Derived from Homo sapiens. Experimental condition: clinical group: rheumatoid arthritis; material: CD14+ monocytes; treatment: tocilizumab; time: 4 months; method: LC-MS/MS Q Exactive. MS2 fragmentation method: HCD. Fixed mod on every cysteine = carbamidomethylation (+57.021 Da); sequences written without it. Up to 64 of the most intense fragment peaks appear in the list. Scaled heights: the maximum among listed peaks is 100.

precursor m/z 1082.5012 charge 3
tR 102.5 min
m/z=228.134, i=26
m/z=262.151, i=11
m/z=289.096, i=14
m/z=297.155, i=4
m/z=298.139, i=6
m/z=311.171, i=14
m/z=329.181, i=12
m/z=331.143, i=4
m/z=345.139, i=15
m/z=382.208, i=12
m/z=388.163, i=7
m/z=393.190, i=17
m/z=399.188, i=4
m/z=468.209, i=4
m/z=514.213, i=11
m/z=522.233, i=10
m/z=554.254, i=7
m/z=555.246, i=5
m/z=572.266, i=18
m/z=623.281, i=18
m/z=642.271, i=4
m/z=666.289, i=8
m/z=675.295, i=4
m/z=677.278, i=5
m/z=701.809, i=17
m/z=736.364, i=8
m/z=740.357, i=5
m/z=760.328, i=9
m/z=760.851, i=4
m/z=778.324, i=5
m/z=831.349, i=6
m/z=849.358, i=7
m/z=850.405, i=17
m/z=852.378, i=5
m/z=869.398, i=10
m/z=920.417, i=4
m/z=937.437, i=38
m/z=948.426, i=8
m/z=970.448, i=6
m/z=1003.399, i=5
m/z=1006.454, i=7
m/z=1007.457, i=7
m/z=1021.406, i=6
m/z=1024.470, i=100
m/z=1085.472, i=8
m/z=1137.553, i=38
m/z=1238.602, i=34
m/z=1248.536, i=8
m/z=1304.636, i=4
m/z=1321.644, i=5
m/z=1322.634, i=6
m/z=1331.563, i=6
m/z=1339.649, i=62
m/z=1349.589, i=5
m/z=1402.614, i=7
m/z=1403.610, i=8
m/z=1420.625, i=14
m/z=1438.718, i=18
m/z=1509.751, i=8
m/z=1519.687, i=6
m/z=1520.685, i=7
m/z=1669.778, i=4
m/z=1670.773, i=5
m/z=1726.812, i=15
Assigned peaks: 262.151 y2, 393.190 y3, 522.233 y4, 623.281 y5, 736.364 y6, 850.405 y7, 937.437 y8, 1024.470 y9, 1137.553 y10, 1238.602 y11, 1339.649 y12, 1438.718 y13, 1509.751 y14, 1669.778 y15, 1726.812 y16, 228.134 b2, 329.181 b3, 572.266 b6, 740.357 b8, 869.398 b9, 970.448 b10, 1085.472 b11, 1248.536 b12, 1349.589 b13, 1420.625 b14, 1519.687 b15, 920.417 y8-NH3, 1006.454 y9-H2O, 1321.644 y12-H2O, 1322.634 y12-NH3, 311.171 b3-H2O, 382.208 b4-H2O, 554.254 b6-H2O, 852.378 b9-NH3, 1331.563 b13-H2O, 1402.614 b14-H2O, 289.096 GCA internal, 298.139 PAE internal, 331.143 CAV internal, 345.139 TAGD internal, 388.163 AVGC internal, 399.188 PAET internal, 514.213 PAETD internal, 677.278 PAETDY internal, 1007.457 y9-H2O isotope, 1403.610 b14-H2O isotope, 1520.685 b15 isotope, 1670.773 y15 isotope
Top hit: NLTAGDPAETDYTAVGCAVTTISSNLTEMSR (secure)
Theoretical neutral mass: 3244.4864 Da
Bonds covered: 25 of 30
Precursor neutral mass: 3244.482 Da
Order not shown by the fragments: N1-L2, A4-D6, P7-A8, S30-R31